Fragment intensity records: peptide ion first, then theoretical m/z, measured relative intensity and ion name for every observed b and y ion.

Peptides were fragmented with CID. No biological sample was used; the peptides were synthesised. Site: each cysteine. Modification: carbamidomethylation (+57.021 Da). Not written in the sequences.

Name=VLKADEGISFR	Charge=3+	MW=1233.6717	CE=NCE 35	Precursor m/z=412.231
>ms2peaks
171.1310	4 <b3^2>
175.1190	39 <y1>
205.1133	15 <y3^2>
213.1598	18 <b2>
261.6554	17 <y4^2>
264.1630	5 <b5^2>
290.1661	9 <y5^2>
322.1874	27 <y2>
328.6843	15 <b6^2>
341.2547	11 <b3>
354.6874	6 <y6^2>
357.1951	20 <b7^2>
447.7194	1 <y8^2>
457.2531	13 <b9^2>
511.7669	100 <y9^2>
522.3035	17 <y4>
527.3188	5 <b5>
530.7873	1 <b10^2>
568.3090	44 <y10^2>
579.3250	19 <y5>
656.3614	15 <b6>
708.3675	2 <y6>
713.3828	68 <b7>
826.4669	7 <b8>

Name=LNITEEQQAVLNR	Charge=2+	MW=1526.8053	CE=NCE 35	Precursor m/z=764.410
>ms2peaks
228.1343	6 <b2>
289.1619	20 <y2>
341.2183	6 <b3>
350.7086	1 <y6^2>
402.2459	100 <y3>
442.2660	7 <b4>
501.3144	55 <y4>
543.7805	3 <y9^2>
571.3086	10 <b5>
572.3515	39 <y5>
594.3044	4 <y10^2>
650.8464	31 <y11^2>
700.4100	39 <y6>
707.8679	4 <y12^2>
828.4098	37 <b7>
956.4683	23 <b8>
957.5112	49 <y8>
1027.5055	27 <b9>
1086.5538	29 <y9>
1126.5739	80 <b10>
1187.6014	44 <y10>
1239.6580	27 <b11>
1300.6855	8 <y11>
1353.7009	13 <b12>

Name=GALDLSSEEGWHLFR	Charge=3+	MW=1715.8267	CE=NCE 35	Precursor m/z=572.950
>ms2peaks
242.1499	7 <b3>
286.6688	1 <y4^2>
357.1768	10 <b4>
408.2192	6 <y6^2>
435.2714	1 <y3>
470.2609	24 <b5>
472.7405	4 <y7^2>
537.2618	9 <y8^2>
557.2930	10 <b6>
580.7778	23 <y9^2>
624.2938	100 <y10^2>
644.3250	3 <b7>
680.8359	47 <y11^2>
738.3493	95 <y12^2>
773.3676	3 <b8>
794.8914	56 <y13^2>
902.4102	2 <b9>

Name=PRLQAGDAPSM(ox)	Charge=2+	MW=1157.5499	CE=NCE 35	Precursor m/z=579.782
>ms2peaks
166.0532	2 <y1>
253.0853	8 <y2>
254.1611	3 <b2>
350.1380	73 <y3>
367.2452	1 <b3>
405.2169	1 <b8^2>
421.1751	29 <y4>
453.7432	5 <b9^2>
495.3038	12 <b4>
497.2592	5 <b10^2>
536.2021	1 <y5>
566.3409	10 <b5>
593.2236	2 <y6>
623.3624	3 <b6>
664.2607	7 <y7>
738.3893	39 <b7>
792.3193	3 <y8>
809.4265	100 <b8>
905.4033	3 <y9>
906.4792	2 <b9>
993.5112	8 <b10>

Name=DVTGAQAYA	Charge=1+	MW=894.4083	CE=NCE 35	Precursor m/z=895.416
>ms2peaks
444.2089	2 <b5>
452.2140	3 <y4>
572.2675	7 <b6>
580.2725	2 <y6>
643.3046	43 <b7>
681.3203	11 <y7>
806.3679	100 <b8>

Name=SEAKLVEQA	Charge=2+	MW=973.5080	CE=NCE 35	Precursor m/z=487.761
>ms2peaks
217.0819	25 <b2>
218.1135	11 <y2>
288.1190	5 <b3>
344.2054	1 <y6^2>
347.1561	20 <y3>
379.2082	4 <b7^2>
416.2140	7 <b4>
443.2375	100 <b8^2>
446.2245	6 <y4>
529.2980	5 <b5>
559.3086	7 <y5>
628.3665	49 <b6>
687.4036	6 <y6>
757.4091	30 <b7>
758.4407	46 <y7>
885.4677	2 <b8>

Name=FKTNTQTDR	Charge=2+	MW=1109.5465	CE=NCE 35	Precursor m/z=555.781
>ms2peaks
175.1190	5 <y1>
276.1707	30 <b2>
290.1459	1 <y2>
377.2183	5 <b3>
391.1936	5 <y3>
482.2463	20 <y8^2>
491.2613	2 <b4>
519.2521	6 <y4>
592.3090	1 <b5>
620.2998	9 <y5>
720.3675	1 <b6>
734.3428	23 <y6>
835.3904	100 <y7>
936.4421	11 <b8>

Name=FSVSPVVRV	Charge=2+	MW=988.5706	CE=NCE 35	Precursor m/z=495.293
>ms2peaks
235.1077	30 <b2>
236.6657	2 <y4^2>
274.1874	13 <y2>
285.1921	10 <y5^2>
334.1761	8 <b3>
373.2558	6 <y3>
378.2423	14 <y7^2>
421.2082	49 <b4>
436.7531	35 <b8^2>
472.3242	23 <y4>
518.2609	4 <b5>
569.3770	100 <y5>
617.3293	5 <b6>
656.4090	98 <y6>
716.3978	4 <b7>
755.4774	58 <y7>
842.5094	6 <y8>

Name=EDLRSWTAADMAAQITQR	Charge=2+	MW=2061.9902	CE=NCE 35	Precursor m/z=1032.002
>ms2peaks
888.4210	2 <b7>
909.9676	100 <y16^2>
918.4825	13 <y8>
967.4811	2 <y17^2>
1104.5466	1 <y10>
1145.5222	6 <b10>
1175.5837	1 <y11>
1276.5626	1 <b11>
1549.7428	1 <y14>

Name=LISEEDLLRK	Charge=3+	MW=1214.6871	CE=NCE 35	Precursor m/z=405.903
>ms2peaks
227.1754	14 <b2>
265.1947	3 <y4^2>
387.2294	2 <y6^2>
495.2667	100 <y8^2>
551.8088	12 <y9^2>

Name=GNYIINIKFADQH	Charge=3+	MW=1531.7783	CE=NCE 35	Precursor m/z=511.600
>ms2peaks
156.0768	6 <y1>
172.0717	5 <b2>
284.1353	7 <y2>
309.1375	1 <y5^2>
335.1350	9 <b3>
373.1850	2 <y6^2>
399.1623	2 <y3>
429.7271	3 <y7^2>
448.2191	12 <b4>
458.7662	3 <b8^2>
470.1994	3 <y4>
486.7485	15 <y8^2>
543.2905	72 <y9^2>
561.3031	6 <b5>
599.8326	44 <y10^2>
617.2678	9 <y5>
625.3324	9 <b11^2>
675.3461	3 <b6>
681.3643	100 <y11^2>
689.3617	11 <b12^2>
738.3857	2 <y12^2>
745.3628	5 <y6>
916.5251	1 <b8>